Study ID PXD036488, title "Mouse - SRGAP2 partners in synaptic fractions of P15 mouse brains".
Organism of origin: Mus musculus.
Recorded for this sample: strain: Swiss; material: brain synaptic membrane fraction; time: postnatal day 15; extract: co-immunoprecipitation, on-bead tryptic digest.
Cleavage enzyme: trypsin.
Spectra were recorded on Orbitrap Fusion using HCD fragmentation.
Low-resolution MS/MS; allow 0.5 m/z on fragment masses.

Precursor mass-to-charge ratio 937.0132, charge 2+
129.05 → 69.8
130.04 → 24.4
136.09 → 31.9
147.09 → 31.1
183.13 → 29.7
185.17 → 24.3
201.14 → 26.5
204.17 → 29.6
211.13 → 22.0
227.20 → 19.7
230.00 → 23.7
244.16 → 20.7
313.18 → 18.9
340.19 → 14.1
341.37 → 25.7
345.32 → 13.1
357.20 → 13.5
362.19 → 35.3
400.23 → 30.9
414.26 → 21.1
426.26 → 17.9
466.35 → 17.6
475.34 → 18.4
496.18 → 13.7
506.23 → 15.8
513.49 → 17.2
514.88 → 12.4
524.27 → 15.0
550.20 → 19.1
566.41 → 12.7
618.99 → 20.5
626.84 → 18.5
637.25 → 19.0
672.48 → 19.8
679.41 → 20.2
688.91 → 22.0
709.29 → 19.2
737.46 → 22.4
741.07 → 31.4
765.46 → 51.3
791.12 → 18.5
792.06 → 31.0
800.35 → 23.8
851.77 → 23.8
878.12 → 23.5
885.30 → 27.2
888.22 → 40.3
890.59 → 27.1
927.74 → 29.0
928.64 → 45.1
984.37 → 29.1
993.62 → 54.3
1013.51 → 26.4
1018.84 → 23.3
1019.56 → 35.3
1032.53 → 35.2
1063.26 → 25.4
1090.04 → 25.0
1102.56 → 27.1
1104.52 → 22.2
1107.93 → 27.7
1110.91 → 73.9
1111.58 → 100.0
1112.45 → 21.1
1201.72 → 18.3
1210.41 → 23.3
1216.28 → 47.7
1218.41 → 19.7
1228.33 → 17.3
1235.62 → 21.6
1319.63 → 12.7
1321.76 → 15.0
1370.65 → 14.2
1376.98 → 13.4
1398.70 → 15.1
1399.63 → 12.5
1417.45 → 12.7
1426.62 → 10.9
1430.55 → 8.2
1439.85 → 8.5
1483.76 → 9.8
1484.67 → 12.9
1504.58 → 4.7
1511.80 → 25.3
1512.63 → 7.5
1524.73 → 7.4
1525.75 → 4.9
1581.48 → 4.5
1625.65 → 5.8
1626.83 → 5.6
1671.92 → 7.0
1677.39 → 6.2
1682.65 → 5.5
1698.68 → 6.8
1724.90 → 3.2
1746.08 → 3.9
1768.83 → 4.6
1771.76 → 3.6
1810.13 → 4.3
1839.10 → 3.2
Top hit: RTPSPLILDQNYINTK
ID confidence: 0.99
Other candidates: -
Chemical formula: C83H137N23O26
Precursor error: +0.7 ppm
Backbone bonds with an ion: 7 of 15
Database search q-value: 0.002
Protein: Cyclin-L1 (Ccnl1, Q52KE7)
Organism: Mus musculus
Measured neutral mass: 1872.012 Da
Stretches of unproven order: R1-I7, L8-D9, Q10-N11
Peak assignments: {"129.05": "a_1 or y_1-H2O", "136.09": "Y immonium", "147.09": "y_1", "230.00": "a_2 or y_2-H2O", "362.19": "y_3", "414.26": "a_4", "475.34": "y_4", "737.46": "a_7", "765.46": "b_7", "993.62": "b_9", "1104.52": "b_10-NH3", "1235.62": "b_11", "1398.70": "b_12", "1399.63": "b_12 13C", "1511.80": "b_13", "1512.63": "b_13 13C", "1625.65": "b_14", "1626.83": "b_14 13C"}